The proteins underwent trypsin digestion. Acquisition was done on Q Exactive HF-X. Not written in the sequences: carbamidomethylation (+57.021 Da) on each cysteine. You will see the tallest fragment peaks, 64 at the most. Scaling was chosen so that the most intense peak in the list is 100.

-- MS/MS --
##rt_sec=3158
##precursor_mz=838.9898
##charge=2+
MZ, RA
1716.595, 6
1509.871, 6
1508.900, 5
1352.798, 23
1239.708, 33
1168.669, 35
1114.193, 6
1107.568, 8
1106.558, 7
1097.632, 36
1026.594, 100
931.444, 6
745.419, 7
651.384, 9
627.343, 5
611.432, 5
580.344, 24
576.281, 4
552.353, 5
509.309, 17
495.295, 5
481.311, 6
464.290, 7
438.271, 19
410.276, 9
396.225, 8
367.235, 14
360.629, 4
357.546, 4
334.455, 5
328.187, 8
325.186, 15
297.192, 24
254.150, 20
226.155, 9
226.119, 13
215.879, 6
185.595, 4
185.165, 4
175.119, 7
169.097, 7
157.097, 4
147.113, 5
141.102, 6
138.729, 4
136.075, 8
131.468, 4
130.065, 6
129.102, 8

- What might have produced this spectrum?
  - APGVLAAAPLATAPSTIR	0.99

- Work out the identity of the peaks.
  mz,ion
129.102,GV-CO internal
141.102,a2+
157.097,GV internal
169.097,b2+
175.119,y1+
226.119,b3+
254.150,PGV internal
297.192,a4+
325.186,b4+
367.235,PGVL internal
410.276,a5+
438.271,b5+
481.311,a6+
509.309,b6+
552.353,a7+
580.344,b7+
627.343,y6-NH3+
651.384,b8+
745.419,y7+
1026.594,y10+
1097.632,y11+
1168.669,y12+
1239.708,y13+
1352.798,y14+

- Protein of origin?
  Uncharacterized ABC transporter permease Rv2563 (Rv2563, P9WG15, Mycobacterium tuberculosis), residues 83 to 100.

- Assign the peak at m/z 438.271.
  It is b5+ at m/z 438.271: the first 5 residues (APGVL), charge 1+.